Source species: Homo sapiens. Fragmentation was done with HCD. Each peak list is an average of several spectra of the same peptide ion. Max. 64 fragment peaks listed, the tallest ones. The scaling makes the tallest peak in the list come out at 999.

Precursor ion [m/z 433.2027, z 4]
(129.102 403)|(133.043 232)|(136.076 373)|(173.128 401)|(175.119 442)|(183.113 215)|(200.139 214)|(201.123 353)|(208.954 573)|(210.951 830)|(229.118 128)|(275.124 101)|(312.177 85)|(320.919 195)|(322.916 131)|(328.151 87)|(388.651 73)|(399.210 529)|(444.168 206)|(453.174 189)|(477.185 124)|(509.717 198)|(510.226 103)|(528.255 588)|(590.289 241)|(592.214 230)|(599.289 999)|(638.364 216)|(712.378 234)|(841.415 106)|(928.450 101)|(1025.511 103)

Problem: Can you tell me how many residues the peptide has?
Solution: 15 residues.

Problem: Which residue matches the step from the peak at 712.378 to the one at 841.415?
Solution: The interval measures 129.037 and matches glutamate (E), residue mass 129.043.

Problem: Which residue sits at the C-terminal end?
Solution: Arginine, written R.

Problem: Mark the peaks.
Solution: y1 +R at 175.12, y2 +H at 312.18, y3 +S at 399.21, y4 +E at 528.26, y5 +A at 599.29, y6 +I at 712.38, y7 +E at 841.42, y8 +S at 928.45, y9 +P at 1025.51, b2 +LD at 229.12, b9(2+) at 509.72, a2 at 201.12, internal-HH at 275.12, internal-SDHH at 477.19, b9(2+) iso1 at 510.23

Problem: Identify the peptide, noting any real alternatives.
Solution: LDSDHHPSEIAESHR
Certainty: secure, 99%
Alternative assignments: nothing close

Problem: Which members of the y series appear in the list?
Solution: y1, y2, y3, y4, y5, y6, y7, y8 and y9.